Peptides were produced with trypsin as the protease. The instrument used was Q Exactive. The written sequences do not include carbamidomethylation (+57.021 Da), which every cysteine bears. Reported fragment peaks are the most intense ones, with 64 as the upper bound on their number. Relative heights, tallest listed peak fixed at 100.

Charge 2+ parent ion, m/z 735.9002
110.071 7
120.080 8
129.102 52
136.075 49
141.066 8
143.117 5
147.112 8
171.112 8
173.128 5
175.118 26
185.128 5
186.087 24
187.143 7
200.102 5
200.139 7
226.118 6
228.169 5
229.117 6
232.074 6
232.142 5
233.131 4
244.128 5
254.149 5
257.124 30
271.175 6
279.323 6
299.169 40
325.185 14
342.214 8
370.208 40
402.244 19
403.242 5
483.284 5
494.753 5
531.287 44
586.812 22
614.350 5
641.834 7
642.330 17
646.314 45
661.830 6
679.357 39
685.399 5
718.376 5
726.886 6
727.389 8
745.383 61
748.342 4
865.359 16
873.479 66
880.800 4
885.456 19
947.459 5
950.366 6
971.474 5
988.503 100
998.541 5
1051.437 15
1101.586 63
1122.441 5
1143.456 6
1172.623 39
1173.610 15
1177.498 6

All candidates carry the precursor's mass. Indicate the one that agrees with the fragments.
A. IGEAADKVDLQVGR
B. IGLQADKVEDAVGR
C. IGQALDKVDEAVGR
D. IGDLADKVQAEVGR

It's C: IGQALDKVDEAVGR. Matched b and y ions by option: 4 for A, 11 for B, 16 for C and 5 for D.

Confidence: very strong, 99%
Peak assignments: 988.50 y9 | 873.48 y8 | 1101.59 y10 | 745.38 y7 | 646.31 y6 | 531.29 y5 | 299.17 b3 | 370.21 b4 | 1172.62 y11 | 679.36 y13(2+) | 257.12 int GQA | 175.12 y1 | 186.09 int GQ | 586.81 y11(2+) | 402.24 y4 | 642.33 y12-NH3(2+) | 171.11 b2 | 727.39 p-NH3(2+) | 342.21 a4 | 641.83 y12-H2O(2+) | 726.89 p-H2O(2+) | 229.12 int LD | 271.18 a3 | 200.10 int QA | 228.17 int KV | 143.12 a2 | 232.14 y2 | 971.47 y9-NH3 | 244.13 int DK | 185.13 int AL | 494.75 y9(2+)